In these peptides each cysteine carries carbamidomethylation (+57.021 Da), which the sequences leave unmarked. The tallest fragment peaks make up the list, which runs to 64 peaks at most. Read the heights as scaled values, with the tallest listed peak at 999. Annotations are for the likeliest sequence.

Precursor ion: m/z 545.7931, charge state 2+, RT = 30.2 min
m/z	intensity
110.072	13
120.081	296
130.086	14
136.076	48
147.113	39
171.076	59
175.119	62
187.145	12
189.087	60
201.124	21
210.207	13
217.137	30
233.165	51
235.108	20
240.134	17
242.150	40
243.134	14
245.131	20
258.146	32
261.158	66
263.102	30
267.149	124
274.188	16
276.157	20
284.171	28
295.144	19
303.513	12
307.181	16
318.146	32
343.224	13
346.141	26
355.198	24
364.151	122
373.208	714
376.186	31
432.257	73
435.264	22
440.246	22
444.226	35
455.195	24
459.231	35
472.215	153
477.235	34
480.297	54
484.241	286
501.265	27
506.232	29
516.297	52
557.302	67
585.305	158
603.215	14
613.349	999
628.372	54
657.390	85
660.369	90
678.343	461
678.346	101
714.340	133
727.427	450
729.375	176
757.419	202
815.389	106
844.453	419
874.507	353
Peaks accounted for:
- 147.113: y1
- 276.157: y2
- 373.208: y3
- 501.265: y4
- 727.427: y6
- 874.507: y7
- 364.151: b3
- 477.235: b4
- 130.086: y1-17
- 258.146: y2-18
- 355.198: y3-18
- 484.241: y4-17
- 346.141: b3-18
- 459.231: b4-18
- 189.087: a2
- 376.186: DFL internal
- 120.081: immonium F
Match: TDFLIQPEK
How sure: 99%
Modified residues: none
Source protein: Uncharacterized protein (CHLRE_03g172950v5, A0A2K3DX78)
Position in protein: 34-42
Organism: Chlamydomonas reinhardtii

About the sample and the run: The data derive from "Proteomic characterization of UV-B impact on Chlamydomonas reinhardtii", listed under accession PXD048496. Source species: Chlamydomonas reinhardtii. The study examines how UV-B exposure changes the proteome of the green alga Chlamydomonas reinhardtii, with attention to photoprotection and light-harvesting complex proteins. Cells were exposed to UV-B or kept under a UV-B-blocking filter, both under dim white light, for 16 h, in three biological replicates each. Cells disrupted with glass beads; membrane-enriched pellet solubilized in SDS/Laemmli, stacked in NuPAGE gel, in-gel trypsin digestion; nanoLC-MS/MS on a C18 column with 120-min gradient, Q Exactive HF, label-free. The sample: material: cells, membrane-enriched pellet; treatment: control (UV-B blocked); time: 16 h; medium: High Salt Medium. Proteolysis: trypsin. What were the spectra measured on? Q Exactive HF.